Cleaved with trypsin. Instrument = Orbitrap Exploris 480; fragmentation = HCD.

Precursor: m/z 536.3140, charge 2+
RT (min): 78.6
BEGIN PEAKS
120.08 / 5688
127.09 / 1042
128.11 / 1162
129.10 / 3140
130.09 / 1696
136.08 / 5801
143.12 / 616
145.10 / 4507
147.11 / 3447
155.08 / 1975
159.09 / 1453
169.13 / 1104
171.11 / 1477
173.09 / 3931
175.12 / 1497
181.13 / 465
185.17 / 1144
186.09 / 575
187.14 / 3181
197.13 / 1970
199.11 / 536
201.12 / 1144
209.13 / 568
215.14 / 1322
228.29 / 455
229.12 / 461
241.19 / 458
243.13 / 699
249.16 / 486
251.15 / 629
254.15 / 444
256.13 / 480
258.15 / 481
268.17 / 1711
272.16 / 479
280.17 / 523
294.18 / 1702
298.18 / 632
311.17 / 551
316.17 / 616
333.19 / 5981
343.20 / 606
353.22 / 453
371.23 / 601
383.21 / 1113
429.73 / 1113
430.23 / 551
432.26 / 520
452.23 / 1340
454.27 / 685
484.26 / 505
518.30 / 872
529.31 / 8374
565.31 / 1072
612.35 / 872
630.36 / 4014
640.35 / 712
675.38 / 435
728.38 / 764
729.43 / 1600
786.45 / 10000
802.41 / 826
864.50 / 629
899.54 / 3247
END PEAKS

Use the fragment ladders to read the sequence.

Precursor (2+) at m/z 536.3140: neutral mass 1070.613 Da.

y series, read from the C-terminus, starting from water plus a proton (19.018):
y1 147.11: +128.09 = K
y2 333.19: +186.08 = W
y3 432.26: +99.07 = V
y4 529.31: +97.05 = P
y5 630.36: +101.05 = T
y6 729.43: +99.07 = V
y7 786.45: +57.02 = G
y8 899.54: +113.09 = L/I
Last y ion to MH+: 172.08 = tentatively A + T, order unknown

From a start of one proton (1.007), the b ions read from the N-terminal end:
b2 173.09: +172.08 = tentatively A + T, order unknown
b4 343.20: +170.11 = tentatively A + V, or G + L/I, order unknown

That gives (172.08 Da)LGVTPVWK; these steps do not settle the rest. Each L may be isoleucine.

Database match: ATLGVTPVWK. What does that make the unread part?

Gap 172.08 -> AT (172.085)
Its calculated mass is 1070.612 Da, and the precursor gives 1070.613.

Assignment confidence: very strong, 99%
Annotation:
786.45	y7
529.31	y4
333.19	y2
145.10	a2
630.36	y5
173.09	b2
147.11	y1
899.54	y8
187.14	TL-CO internal
129.10	y1-H2O
155.08	b2-H2O
197.13	PV internal
268.17	b3-H2O
130.09	y1-NH3
729.43	y6
171.11	LG internal
159.09	W immonium
215.14	TL internal
201.12	VT internal
383.21	PVW internal
169.13	PV-CO internal
612.35	y5-H2O
298.18	VTP internal
143.12	LG-CO internal
316.17	y2-NH3
343.20	b4
371.23	TLGV internal
199.11	TP internal
280.17	VTP-H2O internal
432.26	y3
484.26	TPVW internal
258.15	GVT internal
272.16	TLG internal
254.15	TLG-H2O internal